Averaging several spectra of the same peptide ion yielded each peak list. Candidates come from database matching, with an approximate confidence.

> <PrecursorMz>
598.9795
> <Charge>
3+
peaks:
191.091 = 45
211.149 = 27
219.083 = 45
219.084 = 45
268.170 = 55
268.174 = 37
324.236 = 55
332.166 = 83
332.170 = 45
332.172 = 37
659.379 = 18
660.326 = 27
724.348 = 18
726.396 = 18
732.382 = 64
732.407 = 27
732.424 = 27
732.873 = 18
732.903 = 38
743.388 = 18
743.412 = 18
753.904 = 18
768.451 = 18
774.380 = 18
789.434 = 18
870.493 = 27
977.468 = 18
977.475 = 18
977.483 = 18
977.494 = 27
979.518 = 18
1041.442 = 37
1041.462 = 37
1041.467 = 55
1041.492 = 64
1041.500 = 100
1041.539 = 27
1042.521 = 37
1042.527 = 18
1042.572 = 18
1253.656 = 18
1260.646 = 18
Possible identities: {"M(ox)AIPLLVPHM(ox)NLNDGK": "very likely"}
Molecular formula: C78H131N21O23S2
Monoisotopic mass: 1793.9168 Da
Explained intensity: 31%
Backbone bonds with an ion: 5 of 15
Order taken from the database: M1-A2, P4-L5, L6-V7, P8-M10, N11-K16
Explained peaks: 191.09: a2, 219.08: b2, 268.17: b3-CH4SO, 332.17: b3, 660.33: y6, 732.38: y13^2, 732.87: y13^2 iso1, 977.48: y9-CH4SO, 1041.47: y9, 1253.66: y11

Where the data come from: The sample is from Zea mays. Fragmentation technique: CID.